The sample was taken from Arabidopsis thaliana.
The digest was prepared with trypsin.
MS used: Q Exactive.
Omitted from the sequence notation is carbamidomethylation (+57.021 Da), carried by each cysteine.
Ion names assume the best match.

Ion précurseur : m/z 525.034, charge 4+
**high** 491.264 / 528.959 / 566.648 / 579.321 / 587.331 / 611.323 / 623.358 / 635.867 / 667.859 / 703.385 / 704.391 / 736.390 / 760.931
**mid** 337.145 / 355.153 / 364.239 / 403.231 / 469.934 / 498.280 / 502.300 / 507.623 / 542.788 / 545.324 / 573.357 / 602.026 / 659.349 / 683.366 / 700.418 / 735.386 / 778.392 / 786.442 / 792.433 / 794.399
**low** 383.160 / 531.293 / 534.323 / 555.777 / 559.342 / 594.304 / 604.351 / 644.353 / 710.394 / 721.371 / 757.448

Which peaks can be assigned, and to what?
{"403.231": "y3", "502.300": "y4", "710.394": "y6", "542.788": "y9²⁺", "611.323": "y10²⁺", "667.859": "y11²⁺", "736.390": "y12²⁺", "491.264": "y12³⁺", "528.959": "y13³⁺", "566.648": "y14³⁺", "604.351": "y15³⁺", "623.358": "y16³⁺", "579.321": "y10-CH4SO²⁺", "659.349": "y11-NH3²⁺", "704.391": "y12-CH4SO²⁺", "383.160": "b4-NH3", "498.280": "b9-H2O²⁺"}

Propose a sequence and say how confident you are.
DNGLLLHIHRAM(ox)HAVIDR (99%)

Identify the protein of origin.
Ribulose bisphosphate carboxylase large chain (rbcL, O03042), residues 286 to 303.

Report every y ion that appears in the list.
y3, y4, y6, y9, y10, y11, y12, y13, y14, y15 and y16.